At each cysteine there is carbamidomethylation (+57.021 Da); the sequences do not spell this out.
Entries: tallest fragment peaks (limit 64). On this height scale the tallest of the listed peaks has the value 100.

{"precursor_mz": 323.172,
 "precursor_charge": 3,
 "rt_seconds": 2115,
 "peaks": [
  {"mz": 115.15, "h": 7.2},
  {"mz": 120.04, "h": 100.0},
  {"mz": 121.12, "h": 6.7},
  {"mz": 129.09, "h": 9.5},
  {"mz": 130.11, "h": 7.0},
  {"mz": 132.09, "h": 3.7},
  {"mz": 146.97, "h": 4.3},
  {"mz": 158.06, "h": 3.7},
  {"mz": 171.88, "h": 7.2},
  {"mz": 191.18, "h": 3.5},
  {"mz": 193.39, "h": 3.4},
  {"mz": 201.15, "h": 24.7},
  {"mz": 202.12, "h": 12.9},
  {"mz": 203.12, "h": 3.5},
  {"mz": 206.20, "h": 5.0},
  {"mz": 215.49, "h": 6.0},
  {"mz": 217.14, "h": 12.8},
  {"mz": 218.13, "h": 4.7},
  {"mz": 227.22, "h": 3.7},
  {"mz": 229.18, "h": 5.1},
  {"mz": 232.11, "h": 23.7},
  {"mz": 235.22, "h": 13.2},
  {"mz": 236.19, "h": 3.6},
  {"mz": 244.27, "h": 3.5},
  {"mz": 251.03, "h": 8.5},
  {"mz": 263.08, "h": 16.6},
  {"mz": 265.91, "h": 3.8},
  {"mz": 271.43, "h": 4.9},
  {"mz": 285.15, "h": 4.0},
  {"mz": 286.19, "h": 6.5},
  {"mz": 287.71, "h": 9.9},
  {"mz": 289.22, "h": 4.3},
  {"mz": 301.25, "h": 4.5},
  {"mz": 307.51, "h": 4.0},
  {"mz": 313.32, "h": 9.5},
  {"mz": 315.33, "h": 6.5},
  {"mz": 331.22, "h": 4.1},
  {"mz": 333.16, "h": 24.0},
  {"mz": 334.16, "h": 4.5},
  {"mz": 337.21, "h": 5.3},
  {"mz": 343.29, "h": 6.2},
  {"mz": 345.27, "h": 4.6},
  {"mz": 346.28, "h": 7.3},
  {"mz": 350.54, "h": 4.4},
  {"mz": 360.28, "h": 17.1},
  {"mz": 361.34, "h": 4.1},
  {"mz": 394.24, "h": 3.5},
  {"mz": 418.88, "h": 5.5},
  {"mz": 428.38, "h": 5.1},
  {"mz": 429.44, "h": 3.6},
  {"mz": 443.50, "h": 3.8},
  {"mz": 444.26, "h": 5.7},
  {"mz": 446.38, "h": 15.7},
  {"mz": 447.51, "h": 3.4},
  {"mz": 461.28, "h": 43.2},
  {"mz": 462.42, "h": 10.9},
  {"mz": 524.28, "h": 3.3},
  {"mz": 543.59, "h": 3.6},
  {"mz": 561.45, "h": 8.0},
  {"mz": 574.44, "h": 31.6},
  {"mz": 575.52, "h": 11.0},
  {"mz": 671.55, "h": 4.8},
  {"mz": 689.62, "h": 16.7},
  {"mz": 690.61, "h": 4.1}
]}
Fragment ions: 120.04 (Imm-F) | 129.09 (y1-H2O+) | 251.03 (a2+) | 287.71 (y5++) | 333.16 (b6++) | 360.28 (y3+) | 361.34 (y3+ isotope) | 394.24 (b3+) | 461.28 (y4+) | 462.42 (y4+ isotope) | 574.44 (y5+) | 575.52 (y5+ isotope) | 689.62 (y6+) | 690.61 (y6+ isotope)
Candidates, best first:
1. MFDLTGRK: 0.99
PTMs: none
Explained intensity: 47%
Bond coverage: 5 of 7
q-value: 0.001
From protein: 3-oxoacyl-[acyl-carrier-protein] reductase (fabG, A0A1P8QKX0)
Position in protein: 1-8
Taxon: Methylorubrum extorquens
Observed mass: 966.494 Da
Residues whose order the peaks leave open: M1-F2, R7-K8

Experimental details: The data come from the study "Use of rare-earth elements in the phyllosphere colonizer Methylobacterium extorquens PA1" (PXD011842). Origin (species): Methylorubrum extorquens PA1. Recorded for this sample: strain: PA1; material: bacterial cells. The digest was prepared with trypsin. Spectra from Orbitrap Fusion, fragmentation method HCD. Low-resolution MS/MS; allow 0.5 m/z on fragment masses.